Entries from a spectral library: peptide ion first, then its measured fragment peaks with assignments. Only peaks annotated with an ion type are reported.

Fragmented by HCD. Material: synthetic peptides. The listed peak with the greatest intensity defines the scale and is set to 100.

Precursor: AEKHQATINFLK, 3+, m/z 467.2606
120.081(31) <immonium F>
129.102(69) <y1-H2O>
130.086(29) <y1-NH3>
147.113(62) <y1>
173.092(60) <a2>
183.076(16) <b2-H2O>
201.086(34) <b2>
260.196(17) <y2>
297.653(35) <b5++>
333.171(37) <b6++>
374.689(17) <b7-H2O++>
375.200(15) <int. INF>
407.265(16) <y3>
448.230(46) <b4-H2O>
458.766(30) <y8-H2O++>
461.258(70) <parent-H2O+++>
461.587(100) <parent-NH3+++>
497.259(49) <b9++>
521.308(52) <y4>
536.299(62) <y9++>
562.279(20) <b10-NH3++>
570.792(43) <b10++>
634.392(48) <y5>
655.862(28) <y11-H2O++>
664.869(54) <y11++>
735.440(80) <y6>
806.475(43) <y7>
934.532(15) <y8>
Estimated probability: 99%

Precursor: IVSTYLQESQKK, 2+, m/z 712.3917
101.070(8) <immonium Q>
129.102(37) <y1-H2O>
130.086(6) <y1-NH3>
136.076(26) <immonium Y>
147.112(12) <y1>
185.165(100) <a2>
213.159(40) <b2>
216.099(7) <int. SQ>
237.123(7) <int. TY-CO>
242.150(9) <int. LQ>
265.118(7) <int. TY>
275.207(13) <y2>
334.139(19) <int. STY-H2O>
352.151(13) <int. STY>
465.235(6) <int. STYL>
490.298(25) <y4>
619.343(18) <y5>
729.395(8) <y6-H2O>
730.374(18) <y6-NH3>
747.398(23) <y6>
1023.542(23) <y8>
1124.592(11) <y9>
1211.626(38) <y10>
Estimated probability: 99%

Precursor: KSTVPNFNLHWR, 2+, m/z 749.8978
110.071(4) <immonium H>
175.119(16) <y1>
198.123(6) <b2-H2O>
216.133(5) <b2>
388.254(9) <a4>
416.247(6) <b4>
542.277(10) <y8++>
611.343(4) <y4>
740.879(5) <parent-H2O++>
741.376(14) <parent-NH3++>
986.483(4) <y7>
1066.516(7) <y8-NH3>
1083.546(100) <y8>
1283.676(8) <y10>
1370.697(9) <y11>
Estimated probability: 99%

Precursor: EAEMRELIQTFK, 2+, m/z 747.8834
120.081(10) <immonium F>
129.102(10) <y1-H2O>
130.085(4) <y1-NH3>
147.113(17) <y1>
276.169(3) <y2-H2O>
294.180(22) <y2>
395.228(17) <y3>
506.265(5) <y4-NH3>
523.288(12) <y4>
550.769(5) <b9++>
583.324(24) <y9++>
592.292(12) <b10-H2O++>
601.297(9) <b10++>
636.373(4) <y5>
647.842(4) <y10++>
665.832(4) <b11-H2O++>
683.363(15) <y11++>
738.879(100) <parent-H2O++>
841.388(3) <b7-H2O>
859.399(9) <b7>
878.500(3) <y7>
944.492(4) <a8>
954.474(4) <b8-H2O>
972.481(25) <b8>
1100.538(21) <b9>
1183.585(6) <b10-H2O>
1184.569(4) <b10-NH3>
1201.585(20) <b10>
1320.656(3) <a11>
1348.654(17) <b11>
Estimated probability: 99%